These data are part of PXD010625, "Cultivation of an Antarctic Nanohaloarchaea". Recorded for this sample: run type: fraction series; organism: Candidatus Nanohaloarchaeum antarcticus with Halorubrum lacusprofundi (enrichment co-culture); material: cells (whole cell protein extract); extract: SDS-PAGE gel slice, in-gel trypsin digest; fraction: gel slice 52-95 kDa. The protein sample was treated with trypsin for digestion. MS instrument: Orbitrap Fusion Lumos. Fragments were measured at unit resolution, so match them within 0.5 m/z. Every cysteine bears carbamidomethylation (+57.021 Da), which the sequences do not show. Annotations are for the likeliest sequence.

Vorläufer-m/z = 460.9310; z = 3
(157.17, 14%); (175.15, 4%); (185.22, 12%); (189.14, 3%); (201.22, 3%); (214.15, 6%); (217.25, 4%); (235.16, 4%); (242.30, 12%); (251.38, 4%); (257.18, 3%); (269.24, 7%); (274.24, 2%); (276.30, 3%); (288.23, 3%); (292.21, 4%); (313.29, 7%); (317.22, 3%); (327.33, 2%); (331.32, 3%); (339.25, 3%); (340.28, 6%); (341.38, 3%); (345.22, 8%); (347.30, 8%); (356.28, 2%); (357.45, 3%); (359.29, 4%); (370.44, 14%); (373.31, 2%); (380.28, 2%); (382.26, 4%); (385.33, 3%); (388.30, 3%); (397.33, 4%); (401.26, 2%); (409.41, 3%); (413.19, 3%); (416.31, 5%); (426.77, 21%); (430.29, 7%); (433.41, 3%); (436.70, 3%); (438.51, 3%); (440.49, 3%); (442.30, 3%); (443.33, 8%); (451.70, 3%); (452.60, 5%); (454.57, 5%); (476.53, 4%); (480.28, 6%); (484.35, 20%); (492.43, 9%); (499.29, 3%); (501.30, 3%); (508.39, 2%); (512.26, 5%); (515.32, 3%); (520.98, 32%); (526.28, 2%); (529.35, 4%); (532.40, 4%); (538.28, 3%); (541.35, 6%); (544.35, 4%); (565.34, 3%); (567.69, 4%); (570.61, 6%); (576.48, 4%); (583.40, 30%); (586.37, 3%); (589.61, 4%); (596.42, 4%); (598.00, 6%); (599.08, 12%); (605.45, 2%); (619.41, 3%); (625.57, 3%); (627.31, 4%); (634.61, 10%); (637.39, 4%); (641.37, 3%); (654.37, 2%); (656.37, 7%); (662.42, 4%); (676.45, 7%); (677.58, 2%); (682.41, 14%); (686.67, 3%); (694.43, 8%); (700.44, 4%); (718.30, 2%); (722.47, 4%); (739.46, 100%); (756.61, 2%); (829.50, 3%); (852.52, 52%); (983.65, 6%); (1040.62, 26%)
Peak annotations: 157.17 (a(2) or y(1)-H2O), 175.15 (y(1)), 185.22 (b(2)), 242.30 (b(3)), 276.30 (y(2)), 347.30 (y(3)), 370.44 (y(7) 2+), 426.77 (y(8) 2+), 484.35 (y(4)), 492.43 (y(9) 2+), 520.98 (y(10) 2+), 529.35 (b(6)), 583.40 (y(5)), 599.08 (y(12) 2+), 634.61 (y(13) 2+), 682.41 (y(6)), 739.46 (y(7)), 852.52 (y(8)), 983.65 (y(9)), 1040.62 (y(10))
ID: LAGVGMLGVVHATR (prob. 99%)
Modifications: none
Formula: C60H105N19O16S
Calculated monoisotopic mass: 1379.7707 Da
Backbone bonds with an ion: 13 of 13
Observed mass: 1379.771 Da